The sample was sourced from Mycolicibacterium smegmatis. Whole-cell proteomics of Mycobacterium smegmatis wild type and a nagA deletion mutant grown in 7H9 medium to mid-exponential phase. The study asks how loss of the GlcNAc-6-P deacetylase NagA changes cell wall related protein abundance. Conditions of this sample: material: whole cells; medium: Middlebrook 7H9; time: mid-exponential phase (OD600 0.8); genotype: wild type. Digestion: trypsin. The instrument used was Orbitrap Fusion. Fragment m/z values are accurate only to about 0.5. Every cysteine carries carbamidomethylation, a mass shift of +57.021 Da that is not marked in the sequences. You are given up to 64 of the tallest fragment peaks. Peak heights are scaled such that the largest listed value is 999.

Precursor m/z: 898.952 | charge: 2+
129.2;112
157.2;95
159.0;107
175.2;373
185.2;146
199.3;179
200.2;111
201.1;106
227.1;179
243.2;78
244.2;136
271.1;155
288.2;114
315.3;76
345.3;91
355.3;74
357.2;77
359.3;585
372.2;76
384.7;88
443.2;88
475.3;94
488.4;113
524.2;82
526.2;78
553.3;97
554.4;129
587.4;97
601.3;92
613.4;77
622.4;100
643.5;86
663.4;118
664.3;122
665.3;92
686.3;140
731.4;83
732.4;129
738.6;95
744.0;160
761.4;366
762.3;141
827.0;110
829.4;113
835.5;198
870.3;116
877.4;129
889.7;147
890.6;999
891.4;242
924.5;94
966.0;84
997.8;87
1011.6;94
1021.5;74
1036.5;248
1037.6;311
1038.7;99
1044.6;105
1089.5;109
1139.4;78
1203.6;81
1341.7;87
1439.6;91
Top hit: RMSLTGDYLSAQDALR 0.90
Cleavages seen: 6 of 15; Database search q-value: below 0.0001; Precursor neutral mass: 1795.889 Da; Residues the ladder does not order: R1-L4, T5-D7, S10-D13, A14-L15
Peaks accounted for: 129.2 -> a1, 157.2 -> y1-H2O, 175.2 -> y1, 271.1 -> b2-NH3, 288.2 -> b2 or y2, 357.2 -> b3-H2O, 359.3 -> y3, 488.4 -> b4, 761.4 -> b7, 762.3 -> b7 M+1, 924.5 -> b8, 1036.5 -> y9, 1037.6 -> b9, 1038.7 -> b9 M+1